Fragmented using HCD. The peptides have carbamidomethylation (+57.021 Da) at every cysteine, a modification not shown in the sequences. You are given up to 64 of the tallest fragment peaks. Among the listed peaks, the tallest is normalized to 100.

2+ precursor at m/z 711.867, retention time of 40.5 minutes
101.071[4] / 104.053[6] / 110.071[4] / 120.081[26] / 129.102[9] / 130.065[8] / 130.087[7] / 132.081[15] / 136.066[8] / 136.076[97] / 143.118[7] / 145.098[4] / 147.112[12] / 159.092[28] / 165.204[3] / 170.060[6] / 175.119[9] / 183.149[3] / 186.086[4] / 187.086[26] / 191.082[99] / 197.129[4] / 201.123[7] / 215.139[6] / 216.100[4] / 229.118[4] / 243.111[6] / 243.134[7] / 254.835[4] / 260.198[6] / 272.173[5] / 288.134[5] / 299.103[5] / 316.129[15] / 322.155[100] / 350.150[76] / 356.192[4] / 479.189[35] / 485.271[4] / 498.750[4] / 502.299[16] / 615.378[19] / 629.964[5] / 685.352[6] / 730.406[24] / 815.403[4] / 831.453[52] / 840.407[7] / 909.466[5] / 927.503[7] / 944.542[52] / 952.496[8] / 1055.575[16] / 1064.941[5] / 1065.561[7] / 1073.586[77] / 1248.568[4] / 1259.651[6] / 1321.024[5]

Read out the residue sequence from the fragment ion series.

Precursor record: m/z 711.867 | charge 2+ | neutral mass 1421.719 Da.

y ladder from the C-terminus, baseline water + proton = 19.018:
y1 147.112: +128.094 = K
y2 260.198: +113.086 = L/I
y4 502.299: +242.101 = a gap (could be N + Q, in either order)
y5 615.378: +113.079 = L/I
y6 730.406: +115.028 = D
y7 831.453: +101.047 = T
y8 944.542: +113.089 = L/I
y9 1073.586: +129.044 = E
y10 1259.651: +186.065 = W
Subtract the last y ion from the whole peptide (MH+): 163.08 = Y

b ladder from the N-terminus, baseline proton = 1.007:
b2 350.150: +349.143 = a gap (could be W + Y, in either order)
b3 479.189: +129.039 = E

These singly charged ions give only part of the sequence: YWELTDL{242.101}LK. Each L may be isoleucine.

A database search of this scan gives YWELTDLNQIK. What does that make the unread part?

NQ weighs 242.102, for the gap of 242.101.
Whole peptide: calculated 1421.719 Da, measured 1421.719.

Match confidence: 99%
Peak annotations: imm(Q) = 101.071; y1-18 = 129.102; y1-17 = 130.087; imm(Y) = 136.076; y1 = 147.112; imm(W) = 159.092; int. LT-18 = 197.129; int. DL-28 = 201.123; int. LT = 215.139; int. DL = 229.118; int. EL = 243.134; y2 = 260.198; int. WE-28 = 288.134; int. WE = 316.129; a2 = 322.155; b2 = 350.150; int. LNQ = 356.192; b3 = 479.189; y4-17 = 485.271; y4 = 502.299; y5 = 615.378; y6 = 730.406; y7 = 831.453; y8-17 = 927.503; y8 = 944.542; y9-18 = 1055.575; y9 = 1073.586; y10 = 1259.651